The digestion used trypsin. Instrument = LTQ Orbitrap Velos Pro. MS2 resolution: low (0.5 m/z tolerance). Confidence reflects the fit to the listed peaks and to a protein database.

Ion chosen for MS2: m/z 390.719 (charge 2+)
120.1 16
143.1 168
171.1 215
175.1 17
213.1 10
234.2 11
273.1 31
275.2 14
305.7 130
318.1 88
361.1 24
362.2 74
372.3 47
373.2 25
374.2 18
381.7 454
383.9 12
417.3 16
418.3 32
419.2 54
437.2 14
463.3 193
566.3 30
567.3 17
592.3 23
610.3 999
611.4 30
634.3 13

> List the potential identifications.
1. GLFTSAGK [99%]

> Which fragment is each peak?
imm(F)	120.1
a2	143.1
b2	171.1
y3	275.2
y6 2+	305.7
b3	318.1
precursor-H2O 2+	381.7
b4	419.2
y5	463.3
y6-H2O	592.3
y6	610.3
y6 13C	611.4
b7	634.3

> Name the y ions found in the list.
y3, y5 and y6.

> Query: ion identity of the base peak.
The ion observed at m/z 610.3 is y6. It represents the last 6 residues (FTSAGK), charge 1+.